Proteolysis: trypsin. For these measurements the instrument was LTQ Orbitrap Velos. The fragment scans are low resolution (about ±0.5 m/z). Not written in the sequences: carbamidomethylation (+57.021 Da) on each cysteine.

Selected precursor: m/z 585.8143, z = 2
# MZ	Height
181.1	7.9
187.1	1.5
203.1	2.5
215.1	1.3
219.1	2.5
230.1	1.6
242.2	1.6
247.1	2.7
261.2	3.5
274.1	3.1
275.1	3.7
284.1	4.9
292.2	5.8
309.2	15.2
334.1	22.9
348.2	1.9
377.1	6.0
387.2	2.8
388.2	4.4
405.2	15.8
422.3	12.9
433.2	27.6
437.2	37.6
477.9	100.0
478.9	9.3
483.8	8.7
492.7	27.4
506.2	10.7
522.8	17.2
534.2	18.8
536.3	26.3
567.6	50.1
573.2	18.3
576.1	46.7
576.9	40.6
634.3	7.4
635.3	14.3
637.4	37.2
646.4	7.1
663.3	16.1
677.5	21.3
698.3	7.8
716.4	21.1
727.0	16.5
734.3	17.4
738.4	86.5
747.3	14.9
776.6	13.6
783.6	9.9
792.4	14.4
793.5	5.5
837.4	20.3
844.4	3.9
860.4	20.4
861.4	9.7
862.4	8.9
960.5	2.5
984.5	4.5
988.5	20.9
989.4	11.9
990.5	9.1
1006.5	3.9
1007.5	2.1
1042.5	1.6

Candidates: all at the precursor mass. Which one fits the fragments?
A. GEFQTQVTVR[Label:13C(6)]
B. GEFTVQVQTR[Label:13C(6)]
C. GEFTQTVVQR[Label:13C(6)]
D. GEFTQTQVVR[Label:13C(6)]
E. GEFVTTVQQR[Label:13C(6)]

E

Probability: 99%
Assigned peaks:
mz,ion
181.1,y1 +R[Label:13C(6)]
309.2,y2 +Q
437.2,y3 +Q
536.3,y4 +V
637.4,y5 +T
738.4,y6 +T
837.4,y7 +V
984.5,y8 +F
492.7,y8(2+)
187.1,b2 +GE
334.1,b3 +F
433.2,b4 +V
534.2,b5 +T
635.3,b6 +T
734.3,b7 +V
292.2,y2-NH3
716.4,b7-H2O
844.4,b8-H2O
405.2,a4
506.2,a5